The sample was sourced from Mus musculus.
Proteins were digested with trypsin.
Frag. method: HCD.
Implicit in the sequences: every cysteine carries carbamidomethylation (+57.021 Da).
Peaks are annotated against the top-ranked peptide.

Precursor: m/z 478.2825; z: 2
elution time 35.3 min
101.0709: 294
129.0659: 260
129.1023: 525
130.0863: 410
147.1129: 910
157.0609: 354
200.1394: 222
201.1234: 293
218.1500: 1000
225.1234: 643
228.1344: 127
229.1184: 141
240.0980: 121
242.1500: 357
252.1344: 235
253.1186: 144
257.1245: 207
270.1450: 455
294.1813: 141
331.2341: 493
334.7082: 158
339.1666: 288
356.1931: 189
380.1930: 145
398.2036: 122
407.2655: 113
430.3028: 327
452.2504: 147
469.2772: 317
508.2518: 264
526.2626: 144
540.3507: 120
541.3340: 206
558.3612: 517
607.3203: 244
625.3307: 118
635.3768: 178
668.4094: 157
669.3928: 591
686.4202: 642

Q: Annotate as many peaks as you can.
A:
147.1129  y1
218.1500  y2
331.2341  y3
430.3028  y4
558.3612  y5
686.4202  y6
157.0609  b1
270.1450  b2
398.2036  b3
526.2626  b4
625.3307  b5
129.1023  y1-H2O
130.0863  y1-NH3
200.1394  y2-H2O
201.1234  y2-NH3
541.3340  y5-NH3
669.3928  y6-NH3
252.1344  b2-H2O
253.1186  b2-NH3
380.1930  b3-H2O
508.2518  b4-H2O
607.3203  b5-H2O
129.0659  a1
242.1500  a2
469.2772  precursor-H2O++
228.1344  internal-QV
257.1245  internal-QQ
356.1931  internal-QQV
101.0709  Imm-Q

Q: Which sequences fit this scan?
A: [Formyl]-QLQQVIAK (probable)

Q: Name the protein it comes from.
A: Fibrinogen alpha chain (Fga, E9PV24), residues 204 to 211; the same sequence is also encoded elsewhere (other genes: 1).